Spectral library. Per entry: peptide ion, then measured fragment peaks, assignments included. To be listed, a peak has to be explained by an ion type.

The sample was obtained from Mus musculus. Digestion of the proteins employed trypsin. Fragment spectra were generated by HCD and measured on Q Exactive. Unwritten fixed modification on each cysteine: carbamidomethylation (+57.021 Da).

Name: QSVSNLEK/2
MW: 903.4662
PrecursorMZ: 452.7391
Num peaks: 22
72.0811 100 immonium V
84.0445 31 immonium E-H2O
84.0809 36 immonium K-NH3
86.0965 46 immonium L/I
87.0554 9 immonium N
101.0708 20 a1+
102.0548 20 immonium E
129.1016 39 y1-H2O+
130.0856 26 y1-NH3+
147.1120 33 y1+
198.0862 9 b2-H2O+
199.0703 8 b2-NH3+
202.0813 9 int(SN)
258.1439 11 y2-H2O+
276.1541 9 y2+
389.2374 8 y3+
443.7344 34 p-H2O++
498.2281 26 b5-H2O+
503.2804 10 y4+
590.3115 38 y5+
611.3144 9 b6-H2O+
689.3799 12 y6+
Chance of being right: 0.99

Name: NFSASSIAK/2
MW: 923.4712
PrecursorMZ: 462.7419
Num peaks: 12
84.0809 31 immonium K-NH3
86.0966 100 immonium L/I
87.0555 8 a1+
120.0804 45 immonium F
129.1017 34 y1-H2O+
130.0858 24 y1-NH3+
147.1121 24 y1+
201.1225 6 y2-NH3+
218.1488 10 y2+
234.1227 39 a2+
576.3323 8 y6+
663.3650 24 y7+
Chance of being right: 0.99

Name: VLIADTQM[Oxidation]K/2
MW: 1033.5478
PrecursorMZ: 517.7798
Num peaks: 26
72.0810 46 immonium V
84.0445 6 immonium Q-NH3
84.0809 17 immonium K-NH3
86.0965 100 immonium L/I
101.0708 3 immonium Q
129.1016 24 y1-H2O+
130.0856 6 y1-NH3+
147.1119 7 y1+
157.1328 7 int(IA-CO)
185.1277 5 int(IA)
185.1640 83 a2+
199.1793 9 int(LI-CO)
213.1587 47 b2+
227.1744 3 int(LI)
230.1491 3 y2-CH4SO+
294.1466 13 y2+
405.1794 3 y3-NH3+
459.2549 10 y4-CH4SO+
523.2534 14 y4+
574.2817 9 y5-CH4SO+
638.2789 14 y5+
645.3180 24 y6-CH4SO+
709.3162 32 y6+
758.4006 30 y7-CH4SO+
822.3998 21 y7+
935.4790 3 y8+
Chance of being right: 0.99

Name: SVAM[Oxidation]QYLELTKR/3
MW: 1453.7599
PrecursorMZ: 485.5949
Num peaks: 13
101.0710 15 immonium Q
112.0869 14 immonium R-NH3
136.0752 44 immonium Y
159.1123 100 a2+
175.1183 68 y1+
187.1072 35 b2+
404.2604 22 y3+
517.2891 22 y8-NH3++
517.3451 19 y4+
646.3858 28 y5+
759.4700 18 y6+
922.5322 21 y7+
1050.5891 14 y8+
Chance of being right: 0.99